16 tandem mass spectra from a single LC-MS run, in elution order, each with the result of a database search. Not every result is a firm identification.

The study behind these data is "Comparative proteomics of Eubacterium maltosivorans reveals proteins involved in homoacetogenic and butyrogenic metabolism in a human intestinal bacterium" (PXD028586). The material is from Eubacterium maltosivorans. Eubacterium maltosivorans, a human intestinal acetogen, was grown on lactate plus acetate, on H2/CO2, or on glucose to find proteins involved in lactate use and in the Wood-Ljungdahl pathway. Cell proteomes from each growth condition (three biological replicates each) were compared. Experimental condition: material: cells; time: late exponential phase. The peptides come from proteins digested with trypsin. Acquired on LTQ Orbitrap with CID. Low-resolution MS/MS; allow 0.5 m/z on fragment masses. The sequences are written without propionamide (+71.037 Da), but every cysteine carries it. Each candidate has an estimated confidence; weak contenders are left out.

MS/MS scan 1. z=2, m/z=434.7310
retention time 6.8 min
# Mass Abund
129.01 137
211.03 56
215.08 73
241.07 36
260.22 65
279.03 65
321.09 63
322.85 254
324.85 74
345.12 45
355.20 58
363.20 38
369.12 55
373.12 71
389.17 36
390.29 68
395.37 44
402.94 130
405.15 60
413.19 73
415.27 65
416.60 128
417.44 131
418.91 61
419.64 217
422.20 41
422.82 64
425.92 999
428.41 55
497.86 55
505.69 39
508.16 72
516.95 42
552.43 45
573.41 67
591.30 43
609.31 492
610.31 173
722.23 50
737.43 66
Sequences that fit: {"MKTYPTK": "90%"}
Modifications: none | Elemental formula: C39H65N9O11S | Cleavages seen: 5 of 6 | Measured neutral mass: 867.447 Da
Identified fragments: 345.12 = y3, 508.16 = y4, 609.31 = y5, 737.43 = y6, 260.22 = b2, 722.23 = b6, 129.01 = y1-H2O, 591.30 = y5-H2O, 425.92 = parent-H2O²⁺, 610.31 = y5 M+1

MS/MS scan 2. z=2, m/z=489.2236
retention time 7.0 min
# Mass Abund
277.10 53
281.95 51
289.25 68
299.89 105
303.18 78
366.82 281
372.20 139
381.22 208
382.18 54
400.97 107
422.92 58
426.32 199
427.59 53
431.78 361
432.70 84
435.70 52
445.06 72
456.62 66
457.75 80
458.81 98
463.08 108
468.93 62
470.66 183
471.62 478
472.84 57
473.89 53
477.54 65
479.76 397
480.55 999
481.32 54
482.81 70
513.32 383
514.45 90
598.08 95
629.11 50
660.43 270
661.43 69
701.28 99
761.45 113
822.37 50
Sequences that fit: {"DTTFSHNR": "98%"}
Modifications: none | Elemental formula: C40H60N14O15 | Cleavages seen: 6 of 7 | Measured neutral mass: 976.433 Da
Identified fragments: 289.25 = y2, 426.32 = y3, 513.32 = y4, 660.43 = y5, 761.45 = y6, 381.22 = y6²⁺, 431.78 = y7²⁺, 480.55 = parent-H2O²⁺, 514.45 = y4 M+1

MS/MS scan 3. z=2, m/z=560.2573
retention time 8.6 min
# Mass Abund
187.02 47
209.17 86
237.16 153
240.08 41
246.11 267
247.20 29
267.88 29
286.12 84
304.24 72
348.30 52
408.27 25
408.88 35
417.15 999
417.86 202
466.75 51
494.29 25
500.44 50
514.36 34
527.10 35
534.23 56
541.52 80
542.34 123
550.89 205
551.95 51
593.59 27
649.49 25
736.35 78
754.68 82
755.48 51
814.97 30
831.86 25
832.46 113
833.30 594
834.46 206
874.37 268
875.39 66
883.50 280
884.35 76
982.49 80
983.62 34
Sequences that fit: not identified
Measured neutral mass: 1118.500 Da

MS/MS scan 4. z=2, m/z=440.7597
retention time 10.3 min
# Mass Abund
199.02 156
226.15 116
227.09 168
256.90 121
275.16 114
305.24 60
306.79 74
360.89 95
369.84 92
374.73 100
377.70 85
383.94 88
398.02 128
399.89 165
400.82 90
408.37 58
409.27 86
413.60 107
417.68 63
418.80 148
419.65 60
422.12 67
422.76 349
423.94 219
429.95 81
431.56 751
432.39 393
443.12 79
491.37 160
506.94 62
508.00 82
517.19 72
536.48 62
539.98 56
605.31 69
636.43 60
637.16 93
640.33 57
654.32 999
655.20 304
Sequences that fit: {"LIYSEKK": "70%"}
Measured neutral mass: 879.505 Da
Identified fragments: 275.16 = y2, 491.37 = y4, 654.32 = y5, 227.09 = b2, 636.43 = y5-H2O, 199.02 = a2, 431.56 = parent-H2O²⁺, 655.20 = y5 M+1

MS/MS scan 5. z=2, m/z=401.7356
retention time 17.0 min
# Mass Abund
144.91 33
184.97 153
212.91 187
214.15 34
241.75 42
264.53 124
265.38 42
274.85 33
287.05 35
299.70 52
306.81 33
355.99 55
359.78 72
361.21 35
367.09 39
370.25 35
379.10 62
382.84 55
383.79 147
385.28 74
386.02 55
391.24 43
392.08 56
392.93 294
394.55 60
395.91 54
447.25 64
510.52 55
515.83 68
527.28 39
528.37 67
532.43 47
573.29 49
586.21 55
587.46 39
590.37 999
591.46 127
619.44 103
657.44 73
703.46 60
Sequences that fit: unassigned
Measured neutral mass: 801.457 Da

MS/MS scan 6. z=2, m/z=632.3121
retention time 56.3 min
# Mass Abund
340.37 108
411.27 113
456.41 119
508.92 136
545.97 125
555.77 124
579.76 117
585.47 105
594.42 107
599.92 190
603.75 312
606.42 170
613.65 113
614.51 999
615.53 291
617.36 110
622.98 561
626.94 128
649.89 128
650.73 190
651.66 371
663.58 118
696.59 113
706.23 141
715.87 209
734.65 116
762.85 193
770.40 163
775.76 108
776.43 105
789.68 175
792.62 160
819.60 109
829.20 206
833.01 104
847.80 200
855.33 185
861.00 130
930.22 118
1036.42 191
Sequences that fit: {"NIAAEGEAVDFK": "35%"}
Measured neutral mass: 1262.610 Da
Identified fragments: 1036.42 = y10, 855.33 = b9, 622.98 = parent-H2O²⁺

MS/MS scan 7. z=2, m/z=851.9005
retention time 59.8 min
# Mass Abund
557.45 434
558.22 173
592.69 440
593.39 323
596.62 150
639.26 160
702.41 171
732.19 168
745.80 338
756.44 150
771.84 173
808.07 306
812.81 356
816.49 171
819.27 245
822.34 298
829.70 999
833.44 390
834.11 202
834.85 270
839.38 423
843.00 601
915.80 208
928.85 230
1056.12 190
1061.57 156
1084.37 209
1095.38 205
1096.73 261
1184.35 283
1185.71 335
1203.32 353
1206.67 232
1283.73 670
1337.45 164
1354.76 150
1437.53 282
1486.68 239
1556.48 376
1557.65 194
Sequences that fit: {"[Gln->pyro-Glu]-QQMEEERQAAVAMAK": "70%"}
Measured neutral mass: 1701.786 Da
Identified fragments: 1203.32 = y11, 732.19 = y13²⁺, 1184.35 = b10, 592.69 = b10²⁺, 1556.48 = b14, 1095.38 = b9-H2O, 1337.45 = b12-NH3, 843.00 = parent-H2O²⁺, 1557.65 = b14 M+1

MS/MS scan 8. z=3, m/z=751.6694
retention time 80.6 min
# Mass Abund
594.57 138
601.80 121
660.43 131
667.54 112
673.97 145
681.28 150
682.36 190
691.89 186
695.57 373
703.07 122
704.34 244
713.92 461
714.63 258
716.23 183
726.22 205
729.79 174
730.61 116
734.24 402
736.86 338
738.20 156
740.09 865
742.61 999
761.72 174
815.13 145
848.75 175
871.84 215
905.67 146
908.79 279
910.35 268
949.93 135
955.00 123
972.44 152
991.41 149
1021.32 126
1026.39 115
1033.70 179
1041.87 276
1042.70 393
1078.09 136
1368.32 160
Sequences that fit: no confident match
Measured neutral mass: 2251.986 Da

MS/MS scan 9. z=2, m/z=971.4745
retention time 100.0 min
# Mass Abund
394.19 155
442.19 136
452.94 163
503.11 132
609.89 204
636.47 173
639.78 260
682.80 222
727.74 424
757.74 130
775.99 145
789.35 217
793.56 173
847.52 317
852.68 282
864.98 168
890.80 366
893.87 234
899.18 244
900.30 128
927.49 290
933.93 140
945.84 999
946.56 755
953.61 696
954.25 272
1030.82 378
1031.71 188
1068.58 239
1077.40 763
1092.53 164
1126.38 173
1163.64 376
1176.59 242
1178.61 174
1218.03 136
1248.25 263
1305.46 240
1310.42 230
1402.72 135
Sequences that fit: {"EASVYSEVVPYDVSIER": "60%"}
Measured neutral mass: 1940.934 Da
Identified fragments: 1077.40 = y9, 1176.59 = y10, 1305.46 = y11

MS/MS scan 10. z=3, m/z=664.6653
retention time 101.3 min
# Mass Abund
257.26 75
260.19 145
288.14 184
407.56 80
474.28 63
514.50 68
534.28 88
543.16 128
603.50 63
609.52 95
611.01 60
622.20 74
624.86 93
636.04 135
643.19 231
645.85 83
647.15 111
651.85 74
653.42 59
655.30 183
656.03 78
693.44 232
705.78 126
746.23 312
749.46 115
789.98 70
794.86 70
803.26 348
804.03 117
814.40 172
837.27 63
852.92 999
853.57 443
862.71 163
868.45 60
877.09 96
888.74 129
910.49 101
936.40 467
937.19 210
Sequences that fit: {"CLVDAYGDVVKDPAAWAK": "90%"}
Modifications: only the fixed ones | Elemental formula: C90H138N22O27S | Cleavages seen: 5 of 17 | Measured neutral mass: 1990.974 Da
Identified fragments: 643.19 = y6, 543.16 = y10²⁺, 746.23 = y14²⁺, 803.26 = y15²⁺, 852.92 = y16²⁺, 288.14 = b2, 868.45 = y8-H2O, 260.19 = a2

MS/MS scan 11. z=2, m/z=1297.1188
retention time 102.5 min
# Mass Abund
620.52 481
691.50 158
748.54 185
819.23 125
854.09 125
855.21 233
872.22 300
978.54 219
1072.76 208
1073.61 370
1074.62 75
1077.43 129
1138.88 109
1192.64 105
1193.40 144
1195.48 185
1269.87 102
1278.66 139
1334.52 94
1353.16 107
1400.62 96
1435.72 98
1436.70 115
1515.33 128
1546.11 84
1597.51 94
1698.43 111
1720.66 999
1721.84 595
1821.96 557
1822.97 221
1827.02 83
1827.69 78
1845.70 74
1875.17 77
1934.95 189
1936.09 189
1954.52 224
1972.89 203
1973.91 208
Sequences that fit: no confident match
Measured neutral mass: 2592.223 Da

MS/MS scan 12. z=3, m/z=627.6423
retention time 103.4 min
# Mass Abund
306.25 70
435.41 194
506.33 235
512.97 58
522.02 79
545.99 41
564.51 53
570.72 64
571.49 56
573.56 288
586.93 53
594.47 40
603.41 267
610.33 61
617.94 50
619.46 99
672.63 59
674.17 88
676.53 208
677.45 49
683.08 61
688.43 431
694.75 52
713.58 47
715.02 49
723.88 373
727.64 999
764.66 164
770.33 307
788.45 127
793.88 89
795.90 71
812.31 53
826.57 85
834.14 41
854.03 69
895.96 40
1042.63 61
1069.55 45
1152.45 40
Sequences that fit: {"NDVDRIVTEYGIAEMR": "99%"}
Modifications: none | Elemental formula: C79H129N23O28S | Cleavages seen: 10 of 15 | Measured neutral mass: 1879.905 Da
Identified fragments: 306.25 = y2, 435.41 = y3, 506.33 = y4, 619.46 = y5, 676.53 = y6, 1069.55 = y9, 826.57 = y14²⁺, 713.58 = b6, 1042.63 = b9, 522.02 = b9²⁺, 603.41 = b10²⁺, 688.43 = b12²⁺, 723.88 = b13²⁺, 788.45 = b14²⁺, 854.03 = b15²⁺, 594.47 = b10-H2O²⁺, 715.02 = b13-H2O²⁺, 677.45 = y6 M+1

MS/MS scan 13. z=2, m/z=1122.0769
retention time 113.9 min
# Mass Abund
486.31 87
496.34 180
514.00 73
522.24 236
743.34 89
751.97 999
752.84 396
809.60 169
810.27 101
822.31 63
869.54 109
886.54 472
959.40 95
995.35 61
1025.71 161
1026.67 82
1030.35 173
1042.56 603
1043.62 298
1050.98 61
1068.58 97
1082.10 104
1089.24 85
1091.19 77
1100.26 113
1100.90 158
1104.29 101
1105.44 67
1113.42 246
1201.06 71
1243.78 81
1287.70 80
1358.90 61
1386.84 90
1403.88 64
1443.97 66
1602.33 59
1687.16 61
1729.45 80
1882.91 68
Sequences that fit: {"ALAAGIEDVVFDRGGYIYTGR": "90%"}
Modifications: none | Elemental formula: C101H155N27O31 | Cleavages seen: 8 of 20 | Measured neutral mass: 2242.139 Da
Identified fragments: 496.34 = y4, 886.54 = y8, 1042.56 = y9, 1403.88 = y12, 751.97 = y13²⁺, 809.60 = y14²⁺, 959.40 = y17²⁺, 1030.35 = y19²⁺, 869.54 = y8-NH3, 1025.71 = y9-NH3, 1287.70 = y11-NH3, 822.31 = b9-H2O, 1068.58 = b11-H2O, 1443.97 = a15, 1882.91 = a18, 1386.84 = y12-NH3 or a14, 1113.42 = parent-H2O²⁺, 1026.67 = y9-NH3 M+1, 1043.62 = y9 M+1

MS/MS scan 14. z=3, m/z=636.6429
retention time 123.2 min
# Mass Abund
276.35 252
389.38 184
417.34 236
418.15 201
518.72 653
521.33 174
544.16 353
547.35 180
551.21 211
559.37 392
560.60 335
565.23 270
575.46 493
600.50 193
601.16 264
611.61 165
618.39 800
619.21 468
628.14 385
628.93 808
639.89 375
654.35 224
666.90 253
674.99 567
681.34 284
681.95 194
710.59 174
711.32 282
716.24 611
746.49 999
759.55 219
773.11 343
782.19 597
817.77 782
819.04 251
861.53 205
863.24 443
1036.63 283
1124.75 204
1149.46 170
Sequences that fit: {"DGVFQTMDAAIEAAAAAQK": "90%"}
Modifications: none | Elemental formula: C81H130N22O29S | Cleavages seen: 11 of 18 | Measured neutral mass: 1906.907 Da
Identified fragments: 417.34 = y4, 559.37 = y6, 759.55 = y8, 565.23 = y12²⁺, 681.34 = y14²⁺, 819.04 = y16²⁺, 547.35 = b5, 1036.63 = b10, 518.72 = b10²⁺, 1149.46 = b11, 575.46 = b11²⁺, 639.89 = b12²⁺, 711.32 = b14²⁺, 746.49 = b15²⁺, 782.19 = b16²⁺, 817.77 = b17²⁺, 773.11 = b16-H2O²⁺

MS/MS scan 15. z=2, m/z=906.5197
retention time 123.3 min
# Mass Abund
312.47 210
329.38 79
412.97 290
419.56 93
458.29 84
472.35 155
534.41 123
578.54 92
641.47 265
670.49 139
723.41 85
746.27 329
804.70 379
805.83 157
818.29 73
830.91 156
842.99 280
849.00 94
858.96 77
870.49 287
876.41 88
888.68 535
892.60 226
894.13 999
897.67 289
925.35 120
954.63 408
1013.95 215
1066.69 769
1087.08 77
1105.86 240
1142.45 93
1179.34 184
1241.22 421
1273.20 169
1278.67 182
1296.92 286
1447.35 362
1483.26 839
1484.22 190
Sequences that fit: {"AGELYVLPLSVLVEPGR": "90%"}
Modifications: none | Elemental formula: C84H138N20O24 | Cleavages seen: 5 of 16 | Measured neutral mass: 1811.025 Da
Identified fragments: 329.38 = y3, 458.29 = y4, 670.49 = y6, 1066.69 = y10, 1278.67 = y12, 746.27 = b7, 1142.45 = b11, 897.67 = parent-H2O²⁺

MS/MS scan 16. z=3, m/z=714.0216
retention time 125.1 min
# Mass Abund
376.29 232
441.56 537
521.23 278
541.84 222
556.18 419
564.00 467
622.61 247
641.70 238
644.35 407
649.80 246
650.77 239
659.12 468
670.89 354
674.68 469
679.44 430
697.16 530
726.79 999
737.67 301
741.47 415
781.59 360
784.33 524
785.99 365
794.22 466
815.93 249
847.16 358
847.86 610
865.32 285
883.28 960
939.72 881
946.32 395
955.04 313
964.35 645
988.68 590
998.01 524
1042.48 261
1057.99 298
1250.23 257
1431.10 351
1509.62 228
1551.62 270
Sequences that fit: unassigned
Measured neutral mass: 2139.043 Da